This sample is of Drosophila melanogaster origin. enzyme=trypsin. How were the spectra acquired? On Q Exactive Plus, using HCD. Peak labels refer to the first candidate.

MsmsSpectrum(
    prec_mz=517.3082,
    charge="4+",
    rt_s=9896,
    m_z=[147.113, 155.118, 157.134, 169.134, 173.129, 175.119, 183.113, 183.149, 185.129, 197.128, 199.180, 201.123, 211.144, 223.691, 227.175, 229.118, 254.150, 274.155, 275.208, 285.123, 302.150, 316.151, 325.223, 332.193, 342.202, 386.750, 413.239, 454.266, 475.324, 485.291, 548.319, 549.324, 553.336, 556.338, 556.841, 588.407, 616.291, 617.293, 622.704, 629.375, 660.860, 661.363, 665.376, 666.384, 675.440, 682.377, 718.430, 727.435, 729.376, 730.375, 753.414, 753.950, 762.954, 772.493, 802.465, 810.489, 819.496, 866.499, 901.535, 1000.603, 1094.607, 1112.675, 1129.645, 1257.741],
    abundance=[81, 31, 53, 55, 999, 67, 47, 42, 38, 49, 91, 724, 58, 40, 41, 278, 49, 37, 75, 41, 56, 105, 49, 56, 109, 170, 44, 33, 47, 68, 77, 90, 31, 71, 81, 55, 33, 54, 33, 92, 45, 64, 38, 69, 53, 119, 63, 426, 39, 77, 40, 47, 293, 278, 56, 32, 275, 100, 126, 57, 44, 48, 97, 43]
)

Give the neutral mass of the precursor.
The expression (m/z − 1.00728) × 4 evaluates to 2065.204 Da.

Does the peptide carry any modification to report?
Negative.

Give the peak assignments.
y1+ (147.113), y2+ (275.208), y4+ (475.324), y5+ (588.407), y6+ (675.440), y7+ (772.493), y7++ (386.750), y8+ (901.535), y9+ (1000.603), y10+ (1129.645), y11+ (1257.741), y11++ (629.375), y13++ (727.435), y13+++ (485.291), y14++ (762.954), y15++ (819.496), y17+++ (622.704), b2+ (201.123), b3+ (316.151), y13-H2O++ (718.430), y14-H2O++ (753.950), y15-H2O++ (810.489), b2-H2O+ (183.113), a2+ (173.129), internal-LA-CO (157.134), internal-PV-CO (169.134), internal-LA (185.129), internal-PV (197.128), internal-IL-CO (199.180), internal-IL (227.175), internal-DI (229.118), internal-PVK (325.223), internal-DIL (342.202), internal-DILA (413.239), internal-PVKE (454.266), internal-PVKEV (553.336), internal-PVKEVE (682.377)

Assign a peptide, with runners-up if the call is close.
TVDILAPVKEVEPSLSIKK
Posterior probability: 99%
Could also be: none